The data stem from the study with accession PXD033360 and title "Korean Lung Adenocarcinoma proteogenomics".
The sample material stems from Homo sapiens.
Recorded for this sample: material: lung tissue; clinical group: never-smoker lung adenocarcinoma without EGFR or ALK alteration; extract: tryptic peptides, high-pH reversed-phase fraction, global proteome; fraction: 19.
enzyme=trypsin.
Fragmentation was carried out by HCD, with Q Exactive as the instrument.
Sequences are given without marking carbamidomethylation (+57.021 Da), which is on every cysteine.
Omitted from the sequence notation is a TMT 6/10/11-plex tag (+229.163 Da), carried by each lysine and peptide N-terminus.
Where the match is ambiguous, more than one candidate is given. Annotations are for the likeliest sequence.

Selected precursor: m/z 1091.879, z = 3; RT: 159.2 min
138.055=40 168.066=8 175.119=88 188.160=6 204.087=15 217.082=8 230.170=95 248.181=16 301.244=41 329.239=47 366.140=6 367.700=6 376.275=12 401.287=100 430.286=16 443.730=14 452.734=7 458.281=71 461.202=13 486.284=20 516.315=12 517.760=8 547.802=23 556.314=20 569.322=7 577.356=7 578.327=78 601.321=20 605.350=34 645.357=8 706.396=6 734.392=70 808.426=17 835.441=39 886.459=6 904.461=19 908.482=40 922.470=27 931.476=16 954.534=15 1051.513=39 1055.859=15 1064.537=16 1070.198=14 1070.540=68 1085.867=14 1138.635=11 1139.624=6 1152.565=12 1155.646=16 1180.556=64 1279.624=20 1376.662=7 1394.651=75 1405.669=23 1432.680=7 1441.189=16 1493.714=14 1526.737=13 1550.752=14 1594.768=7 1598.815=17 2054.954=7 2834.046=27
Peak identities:
m/z 175.12: y1
m/z 401.29: y3
m/z 516.32: y4
m/z 645.36: y5
m/z 486.28: y8++
m/z 329.24: b1
m/z 458.28: b2
m/z 605.35: b3
m/z 734.39: b4
m/z 835.44: b5
m/z 922.47: b6
m/z 1051.51: b7
m/z 1180.56: b8
m/z 1279.62: b9
m/z 1394.65: b10
m/z 1493.71: b11
m/z 1594.77: b12
m/z 2054.95: b16
m/z 954.53: y8-NH3
m/z 1155.65: y10-CH4SO
m/z 601.32: y10-H2O++
m/z 931.48: y16-H2O++
m/z 904.46: b6-H2O
m/z 301.24: a1
m/z 430.29: a2
m/z 577.36: a3
m/z 706.40: a4
m/z 1152.57: a8
m/z 1070.54: parent-CH4SO+++
m/z 1085.87: parent-H2O+++
m/z 217.08: int(SE)
m/z 461.20: int(PTFD)
m/z 230.17: intact tag
Potential peptides: {"VEFETSEEVDVTPTFDTM[+15.9949]GLREDLLR": "90%"}
Mods: oxidation on M18 | Elemental formula: C139[13C]4H226N33[15N]O51S | Bonds covered: 18 of 25 | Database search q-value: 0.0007 | Species: Homo sapiens | Residues the ladder does not order: P13-D16, T17-M18, G19-R21